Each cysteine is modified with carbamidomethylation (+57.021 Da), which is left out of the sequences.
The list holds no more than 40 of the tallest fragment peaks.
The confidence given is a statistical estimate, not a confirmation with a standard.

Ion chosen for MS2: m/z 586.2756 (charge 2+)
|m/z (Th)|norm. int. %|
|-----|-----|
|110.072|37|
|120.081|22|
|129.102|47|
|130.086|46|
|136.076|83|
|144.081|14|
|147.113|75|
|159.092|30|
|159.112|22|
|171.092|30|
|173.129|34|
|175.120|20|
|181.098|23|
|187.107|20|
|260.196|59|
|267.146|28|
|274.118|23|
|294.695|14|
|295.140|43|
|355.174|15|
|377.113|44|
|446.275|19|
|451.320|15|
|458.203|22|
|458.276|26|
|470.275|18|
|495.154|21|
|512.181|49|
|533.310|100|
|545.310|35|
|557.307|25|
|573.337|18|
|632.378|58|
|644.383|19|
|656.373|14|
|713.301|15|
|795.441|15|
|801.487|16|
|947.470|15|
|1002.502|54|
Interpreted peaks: 147.113: y1 +K, 260.196: y2 +I, 632.378: y5 +RES, 795.441: y6 +Y, 377.113: b3 +TDC, 129.102: y1-H2O, 130.086: y1-NH3, 136.076: imm(Y)
Plausible peptides: {"TDCYRESIK": "70%"}
Neutral mass: 1170.537 Da

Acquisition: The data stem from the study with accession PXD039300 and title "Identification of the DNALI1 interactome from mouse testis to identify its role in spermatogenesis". Sample species: Mus musculus. Protein digestion was performed with trypsin. Multiply charged fragments may be listed at their singly charged m/z, since the data were charge-deconvoluted.